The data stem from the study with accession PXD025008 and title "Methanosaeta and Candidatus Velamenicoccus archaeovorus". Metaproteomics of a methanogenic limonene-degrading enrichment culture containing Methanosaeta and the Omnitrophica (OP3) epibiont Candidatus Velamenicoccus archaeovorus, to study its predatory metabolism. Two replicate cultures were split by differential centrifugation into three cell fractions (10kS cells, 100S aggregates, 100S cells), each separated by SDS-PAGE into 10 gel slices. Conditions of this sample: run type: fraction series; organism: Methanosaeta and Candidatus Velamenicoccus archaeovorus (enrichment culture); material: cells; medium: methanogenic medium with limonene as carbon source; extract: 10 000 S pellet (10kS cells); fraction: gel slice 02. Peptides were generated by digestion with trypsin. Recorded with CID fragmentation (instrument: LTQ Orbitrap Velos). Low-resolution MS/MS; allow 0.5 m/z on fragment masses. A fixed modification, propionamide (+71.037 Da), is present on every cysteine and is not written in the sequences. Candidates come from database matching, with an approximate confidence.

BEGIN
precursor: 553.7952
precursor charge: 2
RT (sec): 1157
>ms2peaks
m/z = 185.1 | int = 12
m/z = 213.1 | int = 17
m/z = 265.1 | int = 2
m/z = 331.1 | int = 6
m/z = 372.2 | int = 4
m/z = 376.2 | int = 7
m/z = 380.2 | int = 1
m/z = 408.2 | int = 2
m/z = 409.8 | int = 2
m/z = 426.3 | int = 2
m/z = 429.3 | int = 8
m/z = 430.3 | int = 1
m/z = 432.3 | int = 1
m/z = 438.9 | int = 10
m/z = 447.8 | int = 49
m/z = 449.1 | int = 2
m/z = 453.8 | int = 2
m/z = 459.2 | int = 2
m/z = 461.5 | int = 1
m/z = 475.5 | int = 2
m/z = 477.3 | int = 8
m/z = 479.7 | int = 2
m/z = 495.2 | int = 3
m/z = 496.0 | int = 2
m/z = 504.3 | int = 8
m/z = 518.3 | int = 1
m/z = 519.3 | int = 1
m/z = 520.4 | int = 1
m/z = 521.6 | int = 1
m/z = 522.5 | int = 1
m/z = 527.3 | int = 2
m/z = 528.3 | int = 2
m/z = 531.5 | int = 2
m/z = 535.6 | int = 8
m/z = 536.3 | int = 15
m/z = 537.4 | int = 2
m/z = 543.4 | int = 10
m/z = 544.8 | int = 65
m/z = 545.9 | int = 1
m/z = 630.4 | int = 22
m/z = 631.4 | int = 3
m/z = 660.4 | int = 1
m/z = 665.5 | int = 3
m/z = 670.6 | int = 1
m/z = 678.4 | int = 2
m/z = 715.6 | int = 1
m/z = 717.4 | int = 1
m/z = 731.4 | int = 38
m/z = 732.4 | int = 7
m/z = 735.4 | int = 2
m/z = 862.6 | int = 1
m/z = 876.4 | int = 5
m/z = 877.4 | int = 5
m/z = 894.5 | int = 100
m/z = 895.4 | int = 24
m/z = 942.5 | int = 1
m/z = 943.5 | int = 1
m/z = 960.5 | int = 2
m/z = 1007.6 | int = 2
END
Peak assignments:
372.2  y4
429.3  y5 +G
543.4  y6 +N
630.4  y7 +S
731.4  y8 +T
894.5  y9 +Y
447.8  y9 2+
504.3  y10 2+ +L
213.1  b2 +VL
376.2  b3 +Y
477.3  b4 +T
678.4  b6 +SN
960.5  b10
876.4  y9-H2O
438.9  y9-H2O 2+
185.1  a2
536.3  a5
544.8  p-H2O 2+
430.3  y5 iso1
631.4  y7 iso1
732.4  y8 iso1
895.4  y9 iso1
Assignment: VLYTSNGPGAK
Certainty: very high, 99%
PTMs: none; Molecular formula: C49H79N13O16; Calculated monoisotopic mass: 1105.5768 Da; Precursor error: -0.8 ppm; Explained intensity: 85%; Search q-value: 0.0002; Order not fixed by the main ion series: P8-A10